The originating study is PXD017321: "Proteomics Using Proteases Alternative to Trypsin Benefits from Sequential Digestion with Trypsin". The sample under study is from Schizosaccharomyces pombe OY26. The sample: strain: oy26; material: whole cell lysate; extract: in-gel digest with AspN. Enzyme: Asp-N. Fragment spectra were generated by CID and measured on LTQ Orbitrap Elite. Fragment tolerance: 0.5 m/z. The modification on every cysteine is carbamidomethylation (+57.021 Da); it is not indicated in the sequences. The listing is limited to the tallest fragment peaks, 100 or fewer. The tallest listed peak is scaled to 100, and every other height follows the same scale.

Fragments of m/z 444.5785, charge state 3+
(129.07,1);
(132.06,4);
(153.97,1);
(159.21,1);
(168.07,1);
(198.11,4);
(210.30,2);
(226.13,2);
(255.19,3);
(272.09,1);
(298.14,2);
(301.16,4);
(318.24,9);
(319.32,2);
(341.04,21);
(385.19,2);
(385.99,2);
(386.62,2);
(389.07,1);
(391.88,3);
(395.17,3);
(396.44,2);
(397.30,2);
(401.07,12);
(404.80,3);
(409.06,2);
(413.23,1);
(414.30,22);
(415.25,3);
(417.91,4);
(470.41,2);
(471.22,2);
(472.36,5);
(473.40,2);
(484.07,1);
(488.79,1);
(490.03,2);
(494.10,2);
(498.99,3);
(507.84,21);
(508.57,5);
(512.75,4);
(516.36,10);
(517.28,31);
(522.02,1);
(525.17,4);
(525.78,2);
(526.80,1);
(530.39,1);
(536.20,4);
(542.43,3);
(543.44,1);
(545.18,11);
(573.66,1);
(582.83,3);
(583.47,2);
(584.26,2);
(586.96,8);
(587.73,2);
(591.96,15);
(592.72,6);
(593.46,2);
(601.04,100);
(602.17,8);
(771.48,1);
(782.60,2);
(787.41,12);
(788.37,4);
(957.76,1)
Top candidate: DKAVKETIEWL
Posterior probability: 98%
Close rivals: none
Modifications: none | Molecular formula: C61H98N14O19 | Monoisotopic mass: 1330.7133 Da | Bond coverage: 4 of 10 | Observed mass: 1330.714 Da
Ion assignments:
| m/z | ion |
|---|---|
| 601.04 | b10^2+ |
| 414.30 | b4 |
| 507.84 | b9^2+ |
| 591.96 | b10-H2O^2+ |
| 401.07 | b10^3+ |
| 545.18 | y9^2+ |
| 318.24 | y2 |
| 132.06 | y1 |
| 415.25 | b4 M+1 |
| 298.14 | b3-NH3 |
| 226.13 | b2-H2O |